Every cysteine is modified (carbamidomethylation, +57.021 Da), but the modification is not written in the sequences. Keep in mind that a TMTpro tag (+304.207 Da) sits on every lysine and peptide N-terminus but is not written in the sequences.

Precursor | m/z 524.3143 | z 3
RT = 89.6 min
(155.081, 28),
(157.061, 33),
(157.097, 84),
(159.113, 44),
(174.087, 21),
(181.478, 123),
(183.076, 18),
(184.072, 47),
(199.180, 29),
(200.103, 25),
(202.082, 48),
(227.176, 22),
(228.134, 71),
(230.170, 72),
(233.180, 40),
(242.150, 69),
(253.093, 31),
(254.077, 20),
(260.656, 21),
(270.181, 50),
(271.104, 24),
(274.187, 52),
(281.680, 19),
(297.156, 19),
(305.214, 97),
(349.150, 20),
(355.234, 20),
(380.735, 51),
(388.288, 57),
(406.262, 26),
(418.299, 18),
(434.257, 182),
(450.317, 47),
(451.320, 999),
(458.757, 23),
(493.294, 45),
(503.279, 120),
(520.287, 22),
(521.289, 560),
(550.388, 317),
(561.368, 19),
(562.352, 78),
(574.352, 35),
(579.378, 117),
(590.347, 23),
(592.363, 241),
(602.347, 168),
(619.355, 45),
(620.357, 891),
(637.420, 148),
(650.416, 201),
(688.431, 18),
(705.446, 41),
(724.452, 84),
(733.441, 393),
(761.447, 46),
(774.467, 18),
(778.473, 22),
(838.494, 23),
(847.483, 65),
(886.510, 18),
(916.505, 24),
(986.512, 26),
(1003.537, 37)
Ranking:
1. ESVLNSSVK: 99%
PTMs: only the fixed ones
Formula: C56[13C]14H121N13[15N]4O22
Share of listed intensity explained: 73%
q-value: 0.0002
Observed mass: 1569.921 Da
Assigned peaks: internal NS-CO at 174.087, internal NS-H2O at 184.072, internal NS at 202.082, internal LN at 228.134, whole tag at 305.214, a1+ at 406.262, b1+ at 434.257, y1+ at 451.320, a2+ at 493.294, b2-H2O+ at 503.279, b2+ at 521.289, y2+ at 550.388, a3+ at 592.363, b3-H2O+ at 602.347, b3+ at 620.357, y3+ at 637.420, a4+ at 705.446, y4+ at 724.452, b4+ at 733.441, y5+ at 838.494, b5+ at 847.483, b6-H2O+ at 916.505, b7-H2O+ at 1003.537

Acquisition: Species listed for the study: Homo sapiens and Mus musculus. Conditions of this sample: run type: fraction series; material: hippocampus; tmt channels: wild type and Crbn knockout mice (4 each); fraction: 10. Proteins were cut into peptides with trypsin. Instrument: Orbitrap Eclipse, HCD.